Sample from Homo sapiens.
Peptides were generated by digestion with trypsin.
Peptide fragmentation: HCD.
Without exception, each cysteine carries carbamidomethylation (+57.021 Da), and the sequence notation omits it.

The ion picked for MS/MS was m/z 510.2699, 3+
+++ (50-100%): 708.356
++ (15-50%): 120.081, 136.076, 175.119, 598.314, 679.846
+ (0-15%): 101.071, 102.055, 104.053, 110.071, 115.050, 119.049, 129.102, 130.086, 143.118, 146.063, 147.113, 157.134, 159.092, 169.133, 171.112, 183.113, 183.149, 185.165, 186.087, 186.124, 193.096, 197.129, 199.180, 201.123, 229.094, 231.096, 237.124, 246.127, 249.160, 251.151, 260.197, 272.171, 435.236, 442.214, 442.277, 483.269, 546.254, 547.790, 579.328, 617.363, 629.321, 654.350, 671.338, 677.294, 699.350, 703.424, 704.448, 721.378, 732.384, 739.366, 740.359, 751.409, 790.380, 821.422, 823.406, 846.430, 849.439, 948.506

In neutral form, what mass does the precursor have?
Neutral mass = 3 × (m/z − 1.00728) = 1527.788 Da.

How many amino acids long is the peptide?
12 amino acid residues.

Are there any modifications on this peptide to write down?
No modification to report.

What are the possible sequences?
IGYTEVQFRPYR, 0.99

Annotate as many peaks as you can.
y11++ 708.356, imm. Y 136.076, y9++ 598.314, y10++ 679.846, imm. F 120.081, y1+ 175.119, y7++ 483.269, imm. Q 101.071, y11-H2O++ 699.350, y6-NH3+ 849.439, b2+ 171.112, y3+ 435.236, a2+ 143.118, imm. E 102.055, y5-NH3+ 721.378, y7-NH3+ 948.506, internal TE 231.096, b5-H2O+ 546.254, y10-NH3++ 671.338

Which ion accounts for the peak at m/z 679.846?
Ion y10++ is the peak at m/z 679.846: the last 10 residues (YTEVQFRPYR), charge 2+.

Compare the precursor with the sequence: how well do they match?
m/z calculated: 510.2684. Resulting error: +2.9 ppm.